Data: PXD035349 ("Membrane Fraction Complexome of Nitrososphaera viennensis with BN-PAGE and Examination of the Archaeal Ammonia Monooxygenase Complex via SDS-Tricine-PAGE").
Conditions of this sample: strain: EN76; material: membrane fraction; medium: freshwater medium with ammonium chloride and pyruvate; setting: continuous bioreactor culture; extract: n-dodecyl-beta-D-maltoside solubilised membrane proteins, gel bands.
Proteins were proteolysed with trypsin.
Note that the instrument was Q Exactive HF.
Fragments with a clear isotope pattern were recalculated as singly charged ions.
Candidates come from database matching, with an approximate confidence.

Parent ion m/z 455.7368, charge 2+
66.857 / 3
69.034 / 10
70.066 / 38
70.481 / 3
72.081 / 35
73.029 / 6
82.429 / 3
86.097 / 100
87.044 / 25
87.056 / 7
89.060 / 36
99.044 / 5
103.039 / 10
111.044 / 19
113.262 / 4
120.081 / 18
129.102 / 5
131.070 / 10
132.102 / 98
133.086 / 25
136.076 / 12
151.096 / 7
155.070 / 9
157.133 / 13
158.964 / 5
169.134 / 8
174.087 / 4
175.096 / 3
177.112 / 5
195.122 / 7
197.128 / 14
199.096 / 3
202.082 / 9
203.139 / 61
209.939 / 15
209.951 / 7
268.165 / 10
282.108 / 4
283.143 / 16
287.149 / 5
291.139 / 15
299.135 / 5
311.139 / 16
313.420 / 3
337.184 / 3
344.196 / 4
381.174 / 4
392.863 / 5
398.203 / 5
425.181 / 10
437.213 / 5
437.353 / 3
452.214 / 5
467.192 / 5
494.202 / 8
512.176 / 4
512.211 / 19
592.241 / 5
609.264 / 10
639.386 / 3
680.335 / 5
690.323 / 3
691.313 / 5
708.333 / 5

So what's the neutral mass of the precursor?
909.459 Da, where the mass equals 2 times (m/z − 1.00728).

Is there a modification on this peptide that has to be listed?
No reportable modification.

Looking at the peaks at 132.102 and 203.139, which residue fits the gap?
Delta = 71.037; match: alanine (A) (residue mass 71.037).

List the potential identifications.
1. FYNSPVAL, probability 98%

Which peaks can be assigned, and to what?
| m/z | ion |
|---|---|
| 70.066 | immonium P |
| 72.081 | immonium V |
| 86.097 | immonium L/I |
| 87.056 | immonium N |
| 120.081 | immonium F |
| 132.102 | y1 |
| 136.076 | immonium Y |
| 169.134 | internal PV-CO |
| 174.087 | internal NS-CO |
| 197.128 | internal PV |
| 202.082 | internal NS |
| 203.139 | y2 |
| 268.165 | internal PVA |
| 283.143 | a2 |
| 299.135 | internal NSP |
| 311.139 | b2 |
| 398.203 | internal NSPV |
| 425.181 | b3 |
| 494.202 | b4-H2O |
| 512.211 | b4 |
| 592.241 | b5-NH3 |
| 609.264 | b5 |
| 680.335 | a6 |
| 690.323 | b6-H2O |
| 691.313 | b6-NH3 |
| 708.333 | b6 |